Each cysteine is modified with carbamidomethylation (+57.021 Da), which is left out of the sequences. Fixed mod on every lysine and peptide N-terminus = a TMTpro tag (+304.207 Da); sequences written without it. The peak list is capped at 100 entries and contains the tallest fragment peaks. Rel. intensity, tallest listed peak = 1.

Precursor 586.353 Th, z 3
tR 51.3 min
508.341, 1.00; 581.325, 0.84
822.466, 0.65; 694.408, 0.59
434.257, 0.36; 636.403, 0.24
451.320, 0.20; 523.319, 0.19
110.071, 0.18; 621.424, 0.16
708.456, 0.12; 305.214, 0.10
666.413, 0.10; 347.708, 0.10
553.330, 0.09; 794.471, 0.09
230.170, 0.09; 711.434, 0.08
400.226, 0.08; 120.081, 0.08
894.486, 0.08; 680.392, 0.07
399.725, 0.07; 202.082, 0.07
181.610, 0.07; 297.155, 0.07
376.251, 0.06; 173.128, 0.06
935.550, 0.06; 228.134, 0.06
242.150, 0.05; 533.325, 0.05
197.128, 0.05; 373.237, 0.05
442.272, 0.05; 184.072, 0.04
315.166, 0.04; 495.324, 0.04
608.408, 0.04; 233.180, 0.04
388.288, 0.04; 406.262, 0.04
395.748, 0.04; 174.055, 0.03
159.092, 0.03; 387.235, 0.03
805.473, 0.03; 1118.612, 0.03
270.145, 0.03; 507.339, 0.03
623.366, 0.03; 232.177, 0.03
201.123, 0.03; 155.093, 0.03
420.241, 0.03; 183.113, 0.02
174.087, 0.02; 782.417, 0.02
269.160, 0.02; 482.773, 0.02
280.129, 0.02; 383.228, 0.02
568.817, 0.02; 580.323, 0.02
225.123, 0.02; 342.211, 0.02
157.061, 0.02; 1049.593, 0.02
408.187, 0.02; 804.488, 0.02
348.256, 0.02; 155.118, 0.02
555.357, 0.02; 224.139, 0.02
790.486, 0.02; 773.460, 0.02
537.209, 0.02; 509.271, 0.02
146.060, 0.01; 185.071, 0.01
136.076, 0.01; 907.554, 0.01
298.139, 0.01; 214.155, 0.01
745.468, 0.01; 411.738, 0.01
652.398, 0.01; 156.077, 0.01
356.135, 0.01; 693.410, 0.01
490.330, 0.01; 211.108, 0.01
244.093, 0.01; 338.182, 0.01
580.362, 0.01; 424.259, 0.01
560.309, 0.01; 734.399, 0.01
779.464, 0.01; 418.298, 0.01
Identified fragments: 451.32 (y_1), 508.34 (y_2), 621.42 (y_3), 708.46 (y_4), 434.26 (b_1), 581.33 (b_2), 694.41 (b_3), 822.47 (b_4), 935.55 (b_5), 1049.59 (b_6), 490.33 (y_2-H2O), 804.49 (y_5-H2O), 805.47 (y_5-NH3), 523.32 (y_7-H2O(2+)), 1118.61 (b_7-H2O), 406.26 (a_1), 553.33 (a_2), 666.41 (a_3), 794.47 (a_4), 907.55 (a_5), 173.13 (int(SL-CO)), 174.09 (int(NS-CO)), 183.11 (int(SL-H2O)), 184.07 (int(NS-H2O)), 201.12 (int(SL)), 202.08 (int(NS)), 214.16 (int(LQ-CO)), 228.13 (int(IN)), 242.15 (int(LQ)), 297.16 (int(INS-H2O)), 315.17 (int(INS)), 120.08 (immonium F), 305.21 (tag ion)
Peptide candidates:
1. EFLQINSLGK: 99%
PTMs: only the fixed ones
Elemental formula: C68[13C]14H135N15[15N]4O22
Explained intensity: 69%
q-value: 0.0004
Observed mass: 1756.037 Da
Residues whose order the peaks leave open: none

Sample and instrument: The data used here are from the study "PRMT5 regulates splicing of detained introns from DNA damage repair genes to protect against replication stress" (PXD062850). The sample analysed here came from Homo sapiens. The sample: material: Merkel cell carcinoma cells. Digestion was done with trypsin. The fragmentation method was HCD, and the measurements were made on Orbitrap Eclipse.